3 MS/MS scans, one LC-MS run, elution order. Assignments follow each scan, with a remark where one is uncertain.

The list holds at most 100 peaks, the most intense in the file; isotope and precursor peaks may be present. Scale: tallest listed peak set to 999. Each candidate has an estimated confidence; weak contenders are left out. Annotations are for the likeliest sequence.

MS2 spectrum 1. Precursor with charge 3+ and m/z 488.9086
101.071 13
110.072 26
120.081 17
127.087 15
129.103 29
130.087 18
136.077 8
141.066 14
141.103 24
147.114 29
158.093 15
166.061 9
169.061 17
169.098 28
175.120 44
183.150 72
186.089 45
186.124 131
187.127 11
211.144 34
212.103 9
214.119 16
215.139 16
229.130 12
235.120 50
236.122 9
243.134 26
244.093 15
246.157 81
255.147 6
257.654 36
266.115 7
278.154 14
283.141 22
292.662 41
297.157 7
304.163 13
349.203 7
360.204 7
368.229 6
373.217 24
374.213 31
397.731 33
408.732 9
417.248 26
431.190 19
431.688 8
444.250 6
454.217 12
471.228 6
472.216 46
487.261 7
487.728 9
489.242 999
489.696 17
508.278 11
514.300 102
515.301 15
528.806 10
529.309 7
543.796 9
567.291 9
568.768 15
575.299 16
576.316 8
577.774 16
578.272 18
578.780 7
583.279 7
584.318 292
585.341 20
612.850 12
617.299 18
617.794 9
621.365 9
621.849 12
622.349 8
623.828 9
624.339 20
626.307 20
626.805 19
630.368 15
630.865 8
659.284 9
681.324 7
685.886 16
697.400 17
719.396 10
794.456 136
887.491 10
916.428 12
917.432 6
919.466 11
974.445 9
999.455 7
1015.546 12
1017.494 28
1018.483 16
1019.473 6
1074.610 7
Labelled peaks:
mz,ion
147.114,y1+ +K
278.154,y2+ +M
297.157,y4++ +W[Oxidation]L
916.428,y7+ +GHE
1017.494,y8+ +T
577.774,y9++ +H
626.307,y10++ +P
214.119,b2+ +NV
129.103,y1-H2O+
130.087,y1-NH3+
374.213,y3-NH3+
575.299,y4-H2O+
999.455,y8-H2O+
568.768,y9-H2O++
617.299,y10-H2O++
186.124,a2+
110.072,imm(H)
187.127,a2+ iso1
578.272,y9++ iso1
626.805,y10++ iso1
917.432,y7+ iso1
Likeliest peptide: NVPHTGHEW[Oxidation]LMK, about even; else NVPHTGH[Oxidation]EWLMK, less likely
Positional isomers that this scan does not fully resolve.

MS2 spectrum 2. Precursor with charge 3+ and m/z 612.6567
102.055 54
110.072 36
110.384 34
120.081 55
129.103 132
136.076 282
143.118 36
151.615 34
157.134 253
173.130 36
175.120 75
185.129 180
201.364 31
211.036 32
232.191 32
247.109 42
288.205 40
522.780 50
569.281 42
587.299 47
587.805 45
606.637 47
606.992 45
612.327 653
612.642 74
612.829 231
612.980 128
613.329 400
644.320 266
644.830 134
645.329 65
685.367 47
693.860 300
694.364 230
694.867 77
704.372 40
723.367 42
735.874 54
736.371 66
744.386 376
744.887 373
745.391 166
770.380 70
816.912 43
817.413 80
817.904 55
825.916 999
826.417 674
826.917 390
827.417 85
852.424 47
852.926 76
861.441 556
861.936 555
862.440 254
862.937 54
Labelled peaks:
mz,ion
175.120,y1+ +R
522.780,y9++
587.299,y10++ +E
644.320,y11++ +N
693.860,y12++ +V
744.386,y13++ +T
825.916,y14++ +Y
861.441,y15++ +A
185.129,b2+ +IA
735.874,y13-NH3++
816.912,y14-H2O++
817.413,y14-NH3++
852.424,y15-H2O++
852.926,y15-NH3++
157.134,a2+
606.637,precursor-NH3+++
102.055,imm(E)
136.076,imm(Y)
587.805,y10++ iso1
694.364,y12++ iso1
694.867,y12++ iso2
736.371,y13-NH3++ iso1
744.887,y13++ iso1
745.391,y13++ iso2
826.417,y14++ iso1
826.917,y14++ iso2
827.417,y14++ iso3
861.936,y15++ iso1
862.440,y15++ iso2
862.937,y15++ iso3
Likeliest peptide: IAYTVNEQTENIGARR isolated at M+1, almost certain
Intensity explained: 72%; Cleavages seen: 8 of 15; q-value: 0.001

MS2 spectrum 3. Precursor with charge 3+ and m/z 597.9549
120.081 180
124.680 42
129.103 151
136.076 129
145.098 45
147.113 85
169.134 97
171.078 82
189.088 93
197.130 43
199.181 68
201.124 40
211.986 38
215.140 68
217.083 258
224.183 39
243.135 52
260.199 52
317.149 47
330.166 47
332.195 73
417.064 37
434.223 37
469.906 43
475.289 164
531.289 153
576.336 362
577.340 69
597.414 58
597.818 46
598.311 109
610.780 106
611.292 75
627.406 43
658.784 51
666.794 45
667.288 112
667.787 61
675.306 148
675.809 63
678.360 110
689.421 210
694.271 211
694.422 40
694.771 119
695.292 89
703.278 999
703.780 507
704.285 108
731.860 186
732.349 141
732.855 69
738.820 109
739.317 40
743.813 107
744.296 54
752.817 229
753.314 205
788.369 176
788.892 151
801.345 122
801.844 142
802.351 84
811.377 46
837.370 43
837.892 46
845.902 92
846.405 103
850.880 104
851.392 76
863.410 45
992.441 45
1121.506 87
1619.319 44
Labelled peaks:
mz,ion
147.113,y1+ +K
332.195,y3+ +GQ
531.289,y5+ +AQ
678.360,y6+ +F
992.441,y8+ +E[Cation:Na]Y
1121.506,y9+ +E
610.780,y10++ +V
675.306,y11++ +E
845.902,y14++ +DIL
217.083,b2+ +TD
330.166,b3+ +I
129.103,y1-H2O+
666.794,y11-NH3++
189.088,a2+
120.081,imm(F)
136.076,imm(Y)
675.809,y11++ iso1
846.405,y14++ iso1
Likeliest peptide: TDILEVEEYFAQGQK and a sodium ion in place of a proton (+21.982 Da), position not fixed by the fragments, highly likely
Protein: Adenylosuccinate lyase (SAMN02745219_02436, A0A1M6IVM6)

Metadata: Taxonomy: Desulfofundulus sp. TPOSR. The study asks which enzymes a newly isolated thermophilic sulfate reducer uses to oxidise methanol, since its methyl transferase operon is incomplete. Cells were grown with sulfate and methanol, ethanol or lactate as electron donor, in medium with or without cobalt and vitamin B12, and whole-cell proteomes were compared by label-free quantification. Sample conditions: strain: TPOSR (DSM 110707); genome: GCF_011393055.1; material: cells; treatment: lactate (20 mM) as electron donor; time: mid-exponential phase. The proteins had been digested by trypsin. Setup: Orbitrap Exploris 480, HCD.